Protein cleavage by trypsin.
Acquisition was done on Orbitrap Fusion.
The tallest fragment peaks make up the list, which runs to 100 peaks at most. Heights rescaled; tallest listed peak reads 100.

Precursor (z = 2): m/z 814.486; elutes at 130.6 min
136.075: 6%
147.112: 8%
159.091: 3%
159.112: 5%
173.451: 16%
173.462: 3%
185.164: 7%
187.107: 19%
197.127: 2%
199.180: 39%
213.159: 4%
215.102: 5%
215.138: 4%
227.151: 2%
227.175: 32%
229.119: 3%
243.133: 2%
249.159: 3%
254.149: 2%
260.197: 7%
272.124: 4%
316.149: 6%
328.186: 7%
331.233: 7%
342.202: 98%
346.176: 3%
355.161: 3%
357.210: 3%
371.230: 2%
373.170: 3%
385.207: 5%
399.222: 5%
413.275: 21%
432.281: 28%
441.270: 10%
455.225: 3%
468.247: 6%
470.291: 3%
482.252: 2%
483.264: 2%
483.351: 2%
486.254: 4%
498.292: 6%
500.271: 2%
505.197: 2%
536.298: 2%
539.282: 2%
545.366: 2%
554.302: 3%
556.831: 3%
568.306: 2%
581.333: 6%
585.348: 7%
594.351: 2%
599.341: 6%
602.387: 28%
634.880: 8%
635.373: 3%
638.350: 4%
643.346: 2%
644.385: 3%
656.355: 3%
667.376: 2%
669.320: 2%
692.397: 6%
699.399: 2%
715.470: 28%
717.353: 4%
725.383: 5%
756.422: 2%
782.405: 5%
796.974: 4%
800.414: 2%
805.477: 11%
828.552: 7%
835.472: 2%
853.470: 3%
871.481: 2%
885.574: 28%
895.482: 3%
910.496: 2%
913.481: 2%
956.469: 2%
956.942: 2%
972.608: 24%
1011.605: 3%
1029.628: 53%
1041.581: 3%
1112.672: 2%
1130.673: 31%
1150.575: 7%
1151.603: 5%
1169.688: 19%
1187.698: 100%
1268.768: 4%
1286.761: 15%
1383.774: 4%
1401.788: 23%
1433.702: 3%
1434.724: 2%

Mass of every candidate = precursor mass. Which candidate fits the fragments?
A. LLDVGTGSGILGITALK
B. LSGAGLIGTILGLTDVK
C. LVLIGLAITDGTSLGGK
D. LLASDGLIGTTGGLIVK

LLDVGTGSGILGITALK, choice A.

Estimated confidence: very strong, 99%
Explained peaks:
147.11 y_1+
187.11 int. DV-CO
197.13 int. IT-H2O
199.18 a_2+
215.10 int. DV
215.14 int. IT
227.18 b_2+
229.12 int. LD
260.20 y_2+
272.12 int. DVG
328.19 int. LDV
331.23 y_3+
342.20 b_3+
371.23 int. SGIL
373.17 int. DVGT
385.21 int. LDVG
413.28 a_4+
432.28 y_4+
441.27 b_4+
498.29 b_5+
545.37 y_5+
556.83 y_12-H2O++
581.33 b_6-H2O+
585.35 y_13-H2O++
594.35 y_13++
599.34 b_6+
602.39 y_6+
634.88 y_14-H2O++
635.37 y_14-NH3++
638.35 b_7-H2O+
656.36 b_7+
692.40 y_15-H2O++
715.47 y_7+
725.38 b_8-H2O+
782.41 b_9-H2O+
800.41 b_9+
805.48 precursor-H2O++
828.55 y_8+
885.57 y_9+
895.48 b_10-H2O+
972.61 y_10+
1029.63 y_11+
1112.67 y_12-H2O+
1130.67 y_12+
1169.69 y_13-H2O+
1187.70 y_13+
1268.77 y_14-H2O+
1286.76 y_14+
1383.77 y_15-H2O+
1401.79 y_15+